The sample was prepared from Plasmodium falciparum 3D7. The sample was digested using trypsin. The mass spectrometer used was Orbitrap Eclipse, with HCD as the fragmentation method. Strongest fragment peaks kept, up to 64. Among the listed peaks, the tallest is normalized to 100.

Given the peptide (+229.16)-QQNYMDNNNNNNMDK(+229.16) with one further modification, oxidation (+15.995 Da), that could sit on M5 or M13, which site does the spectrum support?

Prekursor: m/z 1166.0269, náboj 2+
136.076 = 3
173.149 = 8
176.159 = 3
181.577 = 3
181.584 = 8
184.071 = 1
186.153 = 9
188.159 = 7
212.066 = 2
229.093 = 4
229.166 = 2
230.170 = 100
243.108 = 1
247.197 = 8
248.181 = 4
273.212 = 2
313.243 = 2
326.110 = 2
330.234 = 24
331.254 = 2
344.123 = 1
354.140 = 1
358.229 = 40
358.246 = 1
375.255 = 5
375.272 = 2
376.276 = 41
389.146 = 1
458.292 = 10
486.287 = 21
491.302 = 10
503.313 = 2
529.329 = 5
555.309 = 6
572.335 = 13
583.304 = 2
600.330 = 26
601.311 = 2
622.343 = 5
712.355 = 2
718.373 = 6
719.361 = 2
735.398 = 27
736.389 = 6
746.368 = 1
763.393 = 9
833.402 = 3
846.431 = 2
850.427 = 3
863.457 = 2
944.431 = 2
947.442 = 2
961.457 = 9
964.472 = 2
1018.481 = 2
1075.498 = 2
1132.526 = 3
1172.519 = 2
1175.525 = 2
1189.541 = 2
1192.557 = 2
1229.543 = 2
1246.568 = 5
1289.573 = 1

On the basis of y3 at 622.343, y4 at 736.389 and y5 at 850.427, the site that fits is M5, not M13. The site is M5, and the peptide is written (+229.16)-QQNYM(+15.99)DNNNNNNMDK(+229.16).

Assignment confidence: high
Peak assignments:
136.076 Y immonium
229.093 int(NN)
230.170 tag ion
243.108 int(QN)
330.234 a1
344.123 int(DNN)
358.229 b1
376.276 y1
458.292 a2
486.287 b2
491.302 y2
572.335 a3
583.304 b3-NH3
600.330 b3
622.343 y3
718.373 y4-H2O
719.361 y4-NH3
735.398 a4
736.389 y4
746.368 b4-NH3
763.393 b4
833.402 y5-NH3
846.431 b5-CH4SO
850.427 y5
947.442 y6-NH3
961.457 b6-CH4SO
964.472 y6
1075.498 b7-CH4SO
1175.525 y8-NH3
1189.541 b8-CH4SO
1192.557 y8
1289.573 y9-NH3